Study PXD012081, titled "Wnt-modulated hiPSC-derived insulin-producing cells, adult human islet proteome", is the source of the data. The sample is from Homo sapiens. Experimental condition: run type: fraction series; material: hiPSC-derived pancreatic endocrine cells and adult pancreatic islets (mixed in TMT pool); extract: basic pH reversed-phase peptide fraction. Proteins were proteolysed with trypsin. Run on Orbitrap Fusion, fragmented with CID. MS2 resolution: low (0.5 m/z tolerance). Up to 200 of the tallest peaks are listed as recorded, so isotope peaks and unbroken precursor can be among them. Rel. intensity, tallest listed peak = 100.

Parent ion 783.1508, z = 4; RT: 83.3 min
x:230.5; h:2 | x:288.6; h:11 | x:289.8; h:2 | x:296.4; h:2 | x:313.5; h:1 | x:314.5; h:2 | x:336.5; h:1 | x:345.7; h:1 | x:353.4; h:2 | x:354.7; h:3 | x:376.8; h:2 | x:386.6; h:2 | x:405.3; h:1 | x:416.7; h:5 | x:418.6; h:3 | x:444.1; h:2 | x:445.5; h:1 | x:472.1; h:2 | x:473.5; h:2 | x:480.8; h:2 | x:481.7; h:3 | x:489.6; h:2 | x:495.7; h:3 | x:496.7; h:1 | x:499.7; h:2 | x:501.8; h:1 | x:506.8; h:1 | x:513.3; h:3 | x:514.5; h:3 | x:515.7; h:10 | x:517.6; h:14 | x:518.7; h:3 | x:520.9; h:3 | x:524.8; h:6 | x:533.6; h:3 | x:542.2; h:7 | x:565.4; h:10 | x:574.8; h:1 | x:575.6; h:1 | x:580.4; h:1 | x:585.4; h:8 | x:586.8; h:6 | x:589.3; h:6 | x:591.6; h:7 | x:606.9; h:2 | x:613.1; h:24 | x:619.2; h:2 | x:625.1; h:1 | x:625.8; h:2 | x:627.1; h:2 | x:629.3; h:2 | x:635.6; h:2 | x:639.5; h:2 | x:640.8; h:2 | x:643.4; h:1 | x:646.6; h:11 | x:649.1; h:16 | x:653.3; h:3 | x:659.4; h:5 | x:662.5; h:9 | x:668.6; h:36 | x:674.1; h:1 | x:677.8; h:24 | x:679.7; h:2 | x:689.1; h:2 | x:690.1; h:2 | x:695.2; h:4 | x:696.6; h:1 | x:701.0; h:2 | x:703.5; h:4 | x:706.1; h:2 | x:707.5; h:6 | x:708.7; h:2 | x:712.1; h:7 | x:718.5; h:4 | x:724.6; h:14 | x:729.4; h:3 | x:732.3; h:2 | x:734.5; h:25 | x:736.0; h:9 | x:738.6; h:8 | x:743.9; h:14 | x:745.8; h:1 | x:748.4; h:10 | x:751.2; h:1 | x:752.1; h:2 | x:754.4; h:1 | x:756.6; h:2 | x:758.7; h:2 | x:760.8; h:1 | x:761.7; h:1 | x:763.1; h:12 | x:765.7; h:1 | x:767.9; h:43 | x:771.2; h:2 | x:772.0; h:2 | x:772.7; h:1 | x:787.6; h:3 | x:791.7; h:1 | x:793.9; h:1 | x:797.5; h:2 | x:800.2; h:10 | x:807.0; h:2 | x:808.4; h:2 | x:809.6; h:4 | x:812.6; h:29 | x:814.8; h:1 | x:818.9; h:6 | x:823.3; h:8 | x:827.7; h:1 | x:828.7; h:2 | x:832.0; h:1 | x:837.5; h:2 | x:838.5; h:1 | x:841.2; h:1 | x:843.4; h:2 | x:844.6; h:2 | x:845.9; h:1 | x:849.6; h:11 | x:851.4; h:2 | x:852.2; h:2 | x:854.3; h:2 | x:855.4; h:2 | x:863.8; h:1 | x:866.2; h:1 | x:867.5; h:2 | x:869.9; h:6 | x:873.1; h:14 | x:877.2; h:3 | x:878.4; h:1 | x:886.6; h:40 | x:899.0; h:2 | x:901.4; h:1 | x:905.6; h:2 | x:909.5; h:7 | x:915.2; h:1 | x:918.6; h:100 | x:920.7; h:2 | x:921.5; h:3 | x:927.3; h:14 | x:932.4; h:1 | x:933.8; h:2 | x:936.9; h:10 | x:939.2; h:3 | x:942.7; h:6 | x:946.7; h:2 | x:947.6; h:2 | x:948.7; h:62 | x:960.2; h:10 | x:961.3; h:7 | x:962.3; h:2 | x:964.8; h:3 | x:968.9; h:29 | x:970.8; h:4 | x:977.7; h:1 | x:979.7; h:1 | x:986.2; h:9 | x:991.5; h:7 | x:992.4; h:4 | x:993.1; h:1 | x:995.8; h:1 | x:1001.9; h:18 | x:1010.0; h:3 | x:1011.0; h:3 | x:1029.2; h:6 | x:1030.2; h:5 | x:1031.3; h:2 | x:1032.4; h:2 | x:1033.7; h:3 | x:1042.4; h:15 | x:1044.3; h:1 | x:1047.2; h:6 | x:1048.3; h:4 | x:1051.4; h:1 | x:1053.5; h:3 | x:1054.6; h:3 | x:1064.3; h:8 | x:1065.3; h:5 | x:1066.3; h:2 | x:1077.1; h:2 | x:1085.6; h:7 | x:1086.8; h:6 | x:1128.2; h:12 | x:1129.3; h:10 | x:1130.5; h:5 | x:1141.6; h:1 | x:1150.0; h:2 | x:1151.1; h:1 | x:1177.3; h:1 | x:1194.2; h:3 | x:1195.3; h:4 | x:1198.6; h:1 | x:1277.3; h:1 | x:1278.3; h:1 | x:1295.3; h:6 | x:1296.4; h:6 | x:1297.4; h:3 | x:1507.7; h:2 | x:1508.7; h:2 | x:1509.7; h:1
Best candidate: (+229.16)-STVC(+57.02)GPESFTPDHK(+229.16)PLM(+15.99)GEAPELR
Estimated probability: 99%
Modified residues: a TMT 6/10/11-plex tag on the N-terminus, carbamidomethylation on C4, a TMT 6/10/11-plex tag on K14 and oxidation on M17 | Elemental formula: C130[13C]8H219N33[15N]2O43S2 | Monoisotopic mass: 3128.5677 Da | Backbone bonds with an ion: 13 of 23 | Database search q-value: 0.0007 | From protein: Sarcosine dehydrogenase, mitochondrial (SARDH, Q9UL12) | Residues: 378-401 | Taxon: Homo sapiens | Measured neutral mass: 3128.574 Da
Matched peaks:
y2: 288.6
b2: 418.6
a3: 489.6
y4: 514.5
b3: 517.6
b3 isotope: 518.7
y5: 585.4
b4: 677.8
b5: 734.5
y11^2: 743.9
b13^2: 823.3
b19^3: 849.6
b20^3: 873.1
y8: 918.6
y15^2: 968.9
b23^3: 986.2
b14^2: 1001.9
y16^2: 1042.4